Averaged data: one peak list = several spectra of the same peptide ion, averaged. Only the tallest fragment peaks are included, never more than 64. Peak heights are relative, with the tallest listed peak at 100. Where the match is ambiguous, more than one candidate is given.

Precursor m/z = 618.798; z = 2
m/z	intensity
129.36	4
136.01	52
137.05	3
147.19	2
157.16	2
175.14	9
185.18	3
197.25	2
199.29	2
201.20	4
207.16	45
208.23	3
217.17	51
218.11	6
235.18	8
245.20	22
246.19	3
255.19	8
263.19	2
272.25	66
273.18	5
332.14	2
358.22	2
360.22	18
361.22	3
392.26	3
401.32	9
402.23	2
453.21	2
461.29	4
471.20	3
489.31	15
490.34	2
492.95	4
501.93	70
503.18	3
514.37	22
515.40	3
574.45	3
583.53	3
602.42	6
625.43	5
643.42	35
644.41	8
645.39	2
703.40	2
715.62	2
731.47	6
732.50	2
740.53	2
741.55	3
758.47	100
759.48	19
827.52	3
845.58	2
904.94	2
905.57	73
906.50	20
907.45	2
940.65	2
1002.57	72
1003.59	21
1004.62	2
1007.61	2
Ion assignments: 175.14 [y1]; 272.25 [y2]; 401.32 [y3]; 514.37 [y4]; 643.42 [y5]; 758.47 [y6]; 905.57 [y7]; 1002.57 [y8]; 501.93 [y8^2]; 583.53 [y9^2]; 235.18 [b2]; 255.19 [y2-NH3]; 625.43 [y5-H2O]; 217.17 [b2-H2O]; 461.29 [b4-H2O]; 207.16 [a2]; 136.01 [imm(Y)]; 402.23 [y3 M+1]; 515.40 [y4 M+1]; 644.41 [y5 M+1]; 759.48 [y6 M+1]; 906.50 [y7 M+1]; 1003.59 [y8 M+1]
Candidates, best first:
* AYPFDEIEPR (very high, 99%)
Modified residues: none; Chemical formula: C57H81N13O18; Matched intensity: 82%; Cleavages seen: 9 of 9

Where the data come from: Organism(s): Zea mays. Tandem mass spectra were obtained by HCD. MS2 resolution: low (0.5 m/z tolerance).